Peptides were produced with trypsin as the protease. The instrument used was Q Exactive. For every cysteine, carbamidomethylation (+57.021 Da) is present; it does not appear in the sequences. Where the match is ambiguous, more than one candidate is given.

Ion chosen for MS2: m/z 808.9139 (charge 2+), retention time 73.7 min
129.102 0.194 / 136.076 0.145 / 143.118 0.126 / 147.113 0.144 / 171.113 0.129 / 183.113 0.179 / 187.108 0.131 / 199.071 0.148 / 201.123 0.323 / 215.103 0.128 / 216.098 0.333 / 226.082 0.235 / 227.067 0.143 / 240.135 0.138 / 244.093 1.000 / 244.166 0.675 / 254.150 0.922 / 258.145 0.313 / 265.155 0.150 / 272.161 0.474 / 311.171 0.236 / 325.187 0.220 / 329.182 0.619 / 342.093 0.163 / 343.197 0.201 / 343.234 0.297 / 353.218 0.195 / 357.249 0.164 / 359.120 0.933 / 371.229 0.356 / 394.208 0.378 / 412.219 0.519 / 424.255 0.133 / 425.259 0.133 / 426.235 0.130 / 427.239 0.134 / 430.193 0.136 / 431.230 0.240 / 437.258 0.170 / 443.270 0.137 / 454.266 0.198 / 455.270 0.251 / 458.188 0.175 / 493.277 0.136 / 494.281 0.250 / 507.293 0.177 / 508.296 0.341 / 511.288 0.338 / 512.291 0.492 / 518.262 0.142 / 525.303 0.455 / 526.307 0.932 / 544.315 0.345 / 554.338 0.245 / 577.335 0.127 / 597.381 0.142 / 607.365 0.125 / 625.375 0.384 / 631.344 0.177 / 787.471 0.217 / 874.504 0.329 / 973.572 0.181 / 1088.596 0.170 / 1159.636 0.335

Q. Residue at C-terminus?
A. K, that is, lysine.

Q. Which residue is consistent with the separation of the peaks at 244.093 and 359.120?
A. Gap 115.027: aspartate (D), residue mass 115.027.

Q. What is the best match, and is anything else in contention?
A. NEDVADVSPIGYIPK (confidence 0.99)

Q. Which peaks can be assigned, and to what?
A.
y1 +K	147.11
y2 +P	244.17
y3 +I	357.25
y5 +GY	577.34
y7 +PI	787.47
y8 +S	874.50
y9 +V	973.57
y10 +D	1088.60
y11 +A	1159.64
b2 +NE	244.09
b3 +D	359.12
b4 +V	458.19
y1-H2O	129.10
b2-H2O	226.08
b2-NH3	227.07
b3-NH3	342.09
a2	216.10
a4	430.19
internal PIGY	431.23
internal PIGYI	544.32
imm Y	136.08

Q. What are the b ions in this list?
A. b2, b3 and b4.

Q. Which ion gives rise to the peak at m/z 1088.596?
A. At m/z 1088.596: y10, corresponding to the last 10 residues (DVSPIGYIPK), charge 1+.

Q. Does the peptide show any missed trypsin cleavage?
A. There are none.

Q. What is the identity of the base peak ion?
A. m/z 244.093 is identified as b2, representing the first 2 residues (NE), charge 1+.